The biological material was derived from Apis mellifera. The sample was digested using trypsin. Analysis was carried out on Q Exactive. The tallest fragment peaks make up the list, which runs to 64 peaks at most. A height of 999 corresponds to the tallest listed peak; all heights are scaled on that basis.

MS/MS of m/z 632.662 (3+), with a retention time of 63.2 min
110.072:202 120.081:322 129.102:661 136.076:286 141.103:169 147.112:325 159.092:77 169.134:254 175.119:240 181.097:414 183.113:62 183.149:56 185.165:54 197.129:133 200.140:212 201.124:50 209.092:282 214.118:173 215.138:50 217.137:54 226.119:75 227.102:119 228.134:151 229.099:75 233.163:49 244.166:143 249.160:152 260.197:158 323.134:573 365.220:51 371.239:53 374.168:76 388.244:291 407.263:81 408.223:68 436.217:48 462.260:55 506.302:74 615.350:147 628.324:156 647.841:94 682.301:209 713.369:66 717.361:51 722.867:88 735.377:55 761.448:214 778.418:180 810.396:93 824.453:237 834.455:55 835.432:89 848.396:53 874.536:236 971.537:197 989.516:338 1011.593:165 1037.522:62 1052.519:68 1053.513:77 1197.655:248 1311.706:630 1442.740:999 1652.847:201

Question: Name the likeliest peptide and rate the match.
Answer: [Gln->pyro-Glu]-QVNLM[Oxidation]NGEHLKPEFLK
Assignment confidence: 0.99

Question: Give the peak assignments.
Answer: 110.072 is imm. H; 120.081 is imm. F; 129.102 is y1-H2O+; 147.112 is y1+; 183.113 is a2+; 260.197 is y2+; 374.168 is internal PEF; 407.263 is y3+; 506.302 is y8++; 615.350 is y5-H2O+; 647.841 is y11-NH3++; 761.448 is y6+; 874.536 is y7+; 1011.593 is y8+; 1197.655 is y10+; 1311.706 is y11+

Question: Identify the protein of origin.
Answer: Glutathione S-transferase D1 isoform X1 (409490, A0A7M7GUY7), residues 55 to 70.

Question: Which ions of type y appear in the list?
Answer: y1, y2, y3, y6, y7, y8, y10 and y11.

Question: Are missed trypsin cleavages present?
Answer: No.

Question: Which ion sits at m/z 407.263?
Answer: That's y3+ at m/z 407.263, in other words the last 3 residues (FLK), charge 1+.